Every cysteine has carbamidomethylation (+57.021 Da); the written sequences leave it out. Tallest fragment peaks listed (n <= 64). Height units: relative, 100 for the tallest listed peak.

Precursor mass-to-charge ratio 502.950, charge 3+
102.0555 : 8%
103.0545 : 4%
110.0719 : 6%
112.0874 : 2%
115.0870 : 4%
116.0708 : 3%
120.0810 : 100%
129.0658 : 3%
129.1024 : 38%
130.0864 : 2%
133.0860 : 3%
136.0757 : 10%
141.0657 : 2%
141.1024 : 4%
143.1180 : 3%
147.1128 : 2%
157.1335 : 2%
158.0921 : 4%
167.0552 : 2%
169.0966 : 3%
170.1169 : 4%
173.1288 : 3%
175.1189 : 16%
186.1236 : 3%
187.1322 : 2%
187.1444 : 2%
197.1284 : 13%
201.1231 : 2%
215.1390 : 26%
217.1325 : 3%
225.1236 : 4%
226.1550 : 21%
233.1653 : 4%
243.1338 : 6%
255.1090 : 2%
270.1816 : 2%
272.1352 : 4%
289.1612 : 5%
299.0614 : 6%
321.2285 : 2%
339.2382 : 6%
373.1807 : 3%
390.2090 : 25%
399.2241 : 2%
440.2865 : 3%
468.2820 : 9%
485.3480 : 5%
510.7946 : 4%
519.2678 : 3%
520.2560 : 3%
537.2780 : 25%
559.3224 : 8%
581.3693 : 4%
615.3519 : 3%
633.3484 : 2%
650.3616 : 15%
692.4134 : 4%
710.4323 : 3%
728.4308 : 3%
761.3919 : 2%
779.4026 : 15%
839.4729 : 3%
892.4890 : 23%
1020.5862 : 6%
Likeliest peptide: ELFPKLELFTNR (confident, 99%)
Modifications: none; Theoretical neutral mass: 1505.8242 Da
Assigned peaks: {"imm F": 120.0810, "a2": 215.1390, "b3": 390.2090, "y4": 537.2780, "y7": 892.4890, "int PK": 226.1550, "y1": 175.1189, "y6": 779.4026, "y5": 650.3616, "int PKLE": 468.2820, "b9 2+": 559.3224, "a1": 102.0555, "int PKL": 339.2382, "b2": 243.1338, "y8": 1020.5862, "y2": 289.1612, "int PKLEL": 581.3693, "y2-NH3": 272.1352, "b2-H2O": 225.1236, "y1-NH3": 158.0921, "y8 2+": 510.7946, "b7-H2O": 839.4729, "y3-NH3": 373.1807, "y4-NH3": 520.2560, "b5": 615.3519, "b6-H2O": 710.4323, "b6": 728.4308, "y4-H2O": 519.2678, "y6-H2O": 761.3919, "imm R-NH3": 112.0874}

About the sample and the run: The sample comes from Homo sapiens. The sample: material: peripheral blood mononuclear cells; treatment: inflammatory stimulation plus dexamethasone; extract: nuclear proteins; method: Q Exactive LC-MS/MS. The protein sample was treated with trypsin for digestion. Fragmentation method: HCD.